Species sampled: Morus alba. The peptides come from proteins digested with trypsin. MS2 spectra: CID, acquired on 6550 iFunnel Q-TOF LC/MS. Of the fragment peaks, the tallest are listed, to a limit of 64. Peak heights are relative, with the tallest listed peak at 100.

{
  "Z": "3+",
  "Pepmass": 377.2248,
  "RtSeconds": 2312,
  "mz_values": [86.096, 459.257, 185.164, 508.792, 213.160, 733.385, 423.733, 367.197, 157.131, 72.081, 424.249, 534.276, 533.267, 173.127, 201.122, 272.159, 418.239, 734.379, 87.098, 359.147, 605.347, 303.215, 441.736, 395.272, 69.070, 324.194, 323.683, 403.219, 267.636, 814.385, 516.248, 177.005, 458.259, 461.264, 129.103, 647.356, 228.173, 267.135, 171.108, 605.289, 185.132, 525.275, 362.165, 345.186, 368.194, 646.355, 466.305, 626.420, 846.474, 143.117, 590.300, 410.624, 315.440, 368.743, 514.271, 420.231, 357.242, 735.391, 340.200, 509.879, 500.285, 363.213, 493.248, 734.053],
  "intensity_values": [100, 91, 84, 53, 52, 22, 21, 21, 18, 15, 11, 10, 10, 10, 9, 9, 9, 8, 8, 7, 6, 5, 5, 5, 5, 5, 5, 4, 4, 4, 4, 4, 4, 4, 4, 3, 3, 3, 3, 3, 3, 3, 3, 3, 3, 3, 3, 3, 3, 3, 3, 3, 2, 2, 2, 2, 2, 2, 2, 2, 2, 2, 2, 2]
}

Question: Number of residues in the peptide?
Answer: Residues: 10.

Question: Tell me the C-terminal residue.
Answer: Lysine (K)

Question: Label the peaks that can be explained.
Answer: 303.215 y2 +RK | 418.239 y3 +D | 533.267 y4 +D | 267.135 y4 2+ | 646.355 y5 +L | 323.683 y5 2+ | 733.385 y6 +S | 367.197 y6 2+ | 846.474 y7 +I | 423.733 y7 2+ | 459.257 y8 2+ +A | 508.792 y9 2+ +V | 213.160 b2 +IV | 129.103 y1-H2O | 516.248 y4-NH3 | 500.285 y9-NH3 2+ | 466.305 b5-H2O | 185.164 a2 | 173.127 int. IS-CO | 201.122 int. IS | 272.159 int. AIS | 72.081 V immonium | 86.096 L/I immonium | 87.098 L/I immonium isotope

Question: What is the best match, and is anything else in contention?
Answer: IVAISLDDRK - 99%

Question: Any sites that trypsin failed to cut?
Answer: Cleavage did not occur after R9; the total is 1.

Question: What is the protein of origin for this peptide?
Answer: inorganic diphosphatase (L484_010420, W9QRG5, Morus notabilis), residues 206 to 215.

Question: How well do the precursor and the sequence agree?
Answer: The mass error is +2.0 ppm, as the calculated m/z is 377.2240.